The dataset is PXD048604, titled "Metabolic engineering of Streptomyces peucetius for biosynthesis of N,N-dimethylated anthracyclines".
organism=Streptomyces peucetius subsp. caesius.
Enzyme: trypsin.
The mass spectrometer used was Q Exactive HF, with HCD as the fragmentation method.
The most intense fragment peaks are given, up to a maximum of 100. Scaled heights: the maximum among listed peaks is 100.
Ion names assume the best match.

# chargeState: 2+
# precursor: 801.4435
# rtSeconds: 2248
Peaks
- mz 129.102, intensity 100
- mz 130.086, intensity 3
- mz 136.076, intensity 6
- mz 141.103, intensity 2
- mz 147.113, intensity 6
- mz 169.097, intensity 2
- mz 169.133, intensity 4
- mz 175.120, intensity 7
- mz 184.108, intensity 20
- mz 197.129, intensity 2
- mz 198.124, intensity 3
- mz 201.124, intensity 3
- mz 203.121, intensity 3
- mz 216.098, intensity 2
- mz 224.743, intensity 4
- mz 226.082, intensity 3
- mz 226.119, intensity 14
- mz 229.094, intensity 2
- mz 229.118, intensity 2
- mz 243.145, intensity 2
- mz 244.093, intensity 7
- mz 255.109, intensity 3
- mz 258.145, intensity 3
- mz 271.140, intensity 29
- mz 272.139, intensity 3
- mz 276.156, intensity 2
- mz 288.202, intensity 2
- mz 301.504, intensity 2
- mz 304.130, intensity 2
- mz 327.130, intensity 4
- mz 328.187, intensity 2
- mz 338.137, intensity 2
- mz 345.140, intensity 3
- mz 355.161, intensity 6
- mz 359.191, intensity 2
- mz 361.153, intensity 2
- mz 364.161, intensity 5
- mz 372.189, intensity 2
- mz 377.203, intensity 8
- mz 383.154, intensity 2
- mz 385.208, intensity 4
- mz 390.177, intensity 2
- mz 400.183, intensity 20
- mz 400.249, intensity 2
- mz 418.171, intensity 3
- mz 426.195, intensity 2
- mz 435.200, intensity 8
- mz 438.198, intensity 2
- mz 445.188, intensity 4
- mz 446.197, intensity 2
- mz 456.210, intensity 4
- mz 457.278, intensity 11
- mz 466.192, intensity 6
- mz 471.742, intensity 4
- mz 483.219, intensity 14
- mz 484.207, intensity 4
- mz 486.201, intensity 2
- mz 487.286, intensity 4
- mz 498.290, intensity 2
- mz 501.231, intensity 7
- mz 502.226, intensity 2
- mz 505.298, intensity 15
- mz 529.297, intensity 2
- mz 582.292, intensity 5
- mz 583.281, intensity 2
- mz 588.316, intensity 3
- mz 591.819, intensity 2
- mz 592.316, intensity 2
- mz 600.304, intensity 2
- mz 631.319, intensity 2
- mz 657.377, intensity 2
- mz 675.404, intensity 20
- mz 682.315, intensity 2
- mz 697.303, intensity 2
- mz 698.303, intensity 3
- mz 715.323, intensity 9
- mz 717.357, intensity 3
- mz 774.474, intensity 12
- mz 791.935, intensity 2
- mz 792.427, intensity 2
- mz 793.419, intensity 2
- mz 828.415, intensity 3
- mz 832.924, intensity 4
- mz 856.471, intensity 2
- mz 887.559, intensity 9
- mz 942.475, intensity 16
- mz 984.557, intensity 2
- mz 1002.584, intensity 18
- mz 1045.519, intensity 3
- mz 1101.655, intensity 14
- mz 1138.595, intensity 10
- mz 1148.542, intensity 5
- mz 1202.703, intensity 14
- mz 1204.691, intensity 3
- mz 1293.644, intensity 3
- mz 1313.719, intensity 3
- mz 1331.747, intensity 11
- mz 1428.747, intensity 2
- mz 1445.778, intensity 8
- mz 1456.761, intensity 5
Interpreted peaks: 129.102: a1; 271.140: b2; 400.183: b3; 675.404: y6; 1002.584: y9; 505.298: y4; 1202.703: y11; 483.219: b4-H2O; 1101.655: y10; 774.474: y7; 1331.747: y12; 887.559: y8; 715.323: b6; 377.203: y3; 1445.778: y13; 501.231: b4; 244.093: internal NE; 147.113: y1; 582.292: b5-H2O; 484.207: b4-NH3; 327.130: internal NET-H2O; 487.286: y4-H2O; 385.208: internal DIVG; 201.124: internal TV; 130.086: y1-NH3; 1313.719: y12-H2O; 698.303: b6-NH3; 345.140: internal NET; 828.415: b7; 226.082: internal NE-H2O; 258.145: y2-H2O; 1428.747: y13-NH3; 276.156: y2; 243.145: a2; 657.377: y12-H2O(2+); 359.191: y3-H2O; 216.098: internal NE-CO; 328.187: internal VDI; 383.154: b3-NH3; 372.189: a3; 600.304: b5; 792.427: p-H2O(2+); 229.118: internal DI
Best candidate: [Carbamidomethyl]-VNETVDIVGIKTEK
Confidence: strong
PTMs: carbamidomethylation on the N-terminus
Elemental formula: C69H120N18O25
Calculated mass: 1600.8672 Da
Share of listed intensity explained: 63%
Protein: Elongation factor Tu (tuf, A0ABY6ICY7)
Location: 241-254
Organism: Streptomyces peucetius
Measured neutral mass: 1600.872 Da